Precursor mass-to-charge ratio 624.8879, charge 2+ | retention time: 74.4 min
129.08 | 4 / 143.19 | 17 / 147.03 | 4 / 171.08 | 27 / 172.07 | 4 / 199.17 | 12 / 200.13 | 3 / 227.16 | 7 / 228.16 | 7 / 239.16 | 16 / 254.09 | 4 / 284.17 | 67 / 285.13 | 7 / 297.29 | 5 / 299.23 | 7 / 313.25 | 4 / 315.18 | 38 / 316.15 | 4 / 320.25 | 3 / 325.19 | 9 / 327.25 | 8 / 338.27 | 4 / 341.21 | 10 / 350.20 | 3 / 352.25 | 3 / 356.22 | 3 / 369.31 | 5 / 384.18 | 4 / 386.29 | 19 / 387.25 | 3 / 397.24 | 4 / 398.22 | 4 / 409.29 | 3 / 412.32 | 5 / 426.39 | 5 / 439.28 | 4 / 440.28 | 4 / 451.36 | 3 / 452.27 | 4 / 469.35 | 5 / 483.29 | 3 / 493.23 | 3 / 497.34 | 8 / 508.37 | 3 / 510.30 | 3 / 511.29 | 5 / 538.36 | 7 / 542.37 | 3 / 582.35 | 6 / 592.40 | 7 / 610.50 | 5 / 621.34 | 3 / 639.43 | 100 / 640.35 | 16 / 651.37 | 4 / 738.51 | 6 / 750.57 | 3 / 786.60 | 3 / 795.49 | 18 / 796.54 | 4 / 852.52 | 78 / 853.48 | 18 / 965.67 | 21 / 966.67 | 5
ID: GILLGGVPGVAPAK (0.99)
Elemental formula: C58H101N15O15
Monoisotopic mass: 1247.7602 Da
Precursor mass error: +0.9 ppm
Intensity explained: 69%
Cleavages seen: 9 of 13
Precursor neutral mass: 1247.761 Da
Residues the ladder does not order: G1-I2, G9-V10, P12-K14
Marked peaks: 143.19 a2; 171.08 b2; 284.17 b3; 297.29 y3-H2O; 315.18 y3; 320.25 y7++; 386.29 y4; 387.25 y4 13C; 397.24 b4; 426.39 a5; 511.29 b6; 542.37 y6; 592.40 b7-H2O; 610.50 b7; 639.43 y7; 640.35 y7 13C; 738.51 y8; 795.49 y9; 796.54 y9 13C; 852.52 y10; 853.48 y10 13C; 965.67 y11; 966.67 y11 13C

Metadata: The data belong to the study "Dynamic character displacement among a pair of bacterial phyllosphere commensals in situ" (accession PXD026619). Species listed for the study: Rhizobium sp. Leaf68 and Sphingomonas sp. Leaf257. Digestion protease: trypsin. Mass spectrometer: Orbitrap Fusion. Fragmentation method: HCD. MS2 resolution: low (0.5 m/z tolerance).